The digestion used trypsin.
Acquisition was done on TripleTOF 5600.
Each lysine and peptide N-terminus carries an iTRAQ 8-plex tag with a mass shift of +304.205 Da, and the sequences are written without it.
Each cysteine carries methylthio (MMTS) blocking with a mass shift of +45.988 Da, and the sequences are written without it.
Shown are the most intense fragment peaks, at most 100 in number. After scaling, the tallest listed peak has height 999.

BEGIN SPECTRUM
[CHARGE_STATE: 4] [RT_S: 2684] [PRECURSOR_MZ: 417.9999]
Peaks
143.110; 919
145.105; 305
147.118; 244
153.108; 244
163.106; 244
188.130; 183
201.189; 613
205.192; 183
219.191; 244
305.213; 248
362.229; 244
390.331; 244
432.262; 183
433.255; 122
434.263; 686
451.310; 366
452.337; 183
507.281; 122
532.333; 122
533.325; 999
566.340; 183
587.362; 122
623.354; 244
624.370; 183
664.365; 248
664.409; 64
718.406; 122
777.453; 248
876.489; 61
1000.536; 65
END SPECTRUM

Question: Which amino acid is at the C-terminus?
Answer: Residue: lysine (K).

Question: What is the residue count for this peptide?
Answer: Its length is 10 residues.

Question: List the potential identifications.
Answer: EVMLVGIGDK
Estimated probability: 99%

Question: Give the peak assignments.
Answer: y1 451.310, y2 566.340, y3 623.354, b1 434.263, b2 533.325, b3 664.365, b4 777.453, whole tag 305.213

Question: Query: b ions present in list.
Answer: b1, b2, b3 and b4.

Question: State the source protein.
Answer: ATP synthase F(1) complex subunit gamma, mitochondrial (ATP5F1C, P36542), residues 127 to 136.

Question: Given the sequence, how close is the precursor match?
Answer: m/z calculated: 418.0008. Resulting error: -2.2 ppm.

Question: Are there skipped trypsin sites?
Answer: No.